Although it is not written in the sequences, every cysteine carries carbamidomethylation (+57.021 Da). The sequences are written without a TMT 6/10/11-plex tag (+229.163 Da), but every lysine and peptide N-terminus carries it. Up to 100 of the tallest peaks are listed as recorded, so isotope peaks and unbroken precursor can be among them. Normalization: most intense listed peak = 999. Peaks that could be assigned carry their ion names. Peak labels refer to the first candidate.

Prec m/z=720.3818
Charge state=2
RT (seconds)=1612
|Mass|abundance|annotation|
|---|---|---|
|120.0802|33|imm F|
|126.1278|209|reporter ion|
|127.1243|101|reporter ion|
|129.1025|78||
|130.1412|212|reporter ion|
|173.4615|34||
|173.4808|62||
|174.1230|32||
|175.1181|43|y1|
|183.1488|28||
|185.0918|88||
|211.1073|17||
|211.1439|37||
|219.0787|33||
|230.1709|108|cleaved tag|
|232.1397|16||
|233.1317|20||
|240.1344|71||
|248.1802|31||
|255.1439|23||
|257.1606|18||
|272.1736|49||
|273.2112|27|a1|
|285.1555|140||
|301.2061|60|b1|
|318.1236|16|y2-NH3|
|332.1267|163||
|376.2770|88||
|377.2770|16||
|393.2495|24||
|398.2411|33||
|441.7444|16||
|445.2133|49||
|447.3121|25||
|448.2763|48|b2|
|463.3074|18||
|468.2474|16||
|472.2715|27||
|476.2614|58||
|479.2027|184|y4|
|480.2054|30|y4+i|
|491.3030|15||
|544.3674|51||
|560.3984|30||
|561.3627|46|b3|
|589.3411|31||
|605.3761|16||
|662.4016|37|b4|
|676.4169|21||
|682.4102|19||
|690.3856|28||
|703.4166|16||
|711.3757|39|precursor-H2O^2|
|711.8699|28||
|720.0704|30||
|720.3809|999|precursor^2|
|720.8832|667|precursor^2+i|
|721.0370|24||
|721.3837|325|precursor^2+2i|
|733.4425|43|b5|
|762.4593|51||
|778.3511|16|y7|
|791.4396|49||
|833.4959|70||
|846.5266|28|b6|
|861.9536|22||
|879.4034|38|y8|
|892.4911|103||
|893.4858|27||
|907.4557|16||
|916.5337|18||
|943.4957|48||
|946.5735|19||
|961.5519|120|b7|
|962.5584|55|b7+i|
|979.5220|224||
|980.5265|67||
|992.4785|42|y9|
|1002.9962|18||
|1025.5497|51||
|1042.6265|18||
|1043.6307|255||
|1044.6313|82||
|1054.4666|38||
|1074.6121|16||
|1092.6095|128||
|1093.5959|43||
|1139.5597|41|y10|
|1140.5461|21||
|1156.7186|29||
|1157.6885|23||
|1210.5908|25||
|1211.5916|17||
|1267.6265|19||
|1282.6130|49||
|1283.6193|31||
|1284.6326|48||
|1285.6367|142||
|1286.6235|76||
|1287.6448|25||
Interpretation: AFLTALDGSCR (0.99)
Molecular formula: C59[13C]4H103N16[15N]O19S; Monoisotopic mass: 1438.7441 Da; Precursor mass error: +3.4 ppm; Bond coverage: 8 of 10; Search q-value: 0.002; Organism: Chlamydomonas reinhardtii; Observed mass: 1438.749 Da; Order not fixed by the main ion series: G8-C10

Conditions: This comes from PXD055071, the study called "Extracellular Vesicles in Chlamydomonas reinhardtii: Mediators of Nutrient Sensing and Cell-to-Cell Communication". The sample was prepared from Chlamydomonas reinhardtii. Recorded for this sample: material: extracellular vesicles from culture medium. The digesting enzyme was trypsin. The peptide ions were fragmented by HCD; the mass spectrometer was Orbitrap Fusion.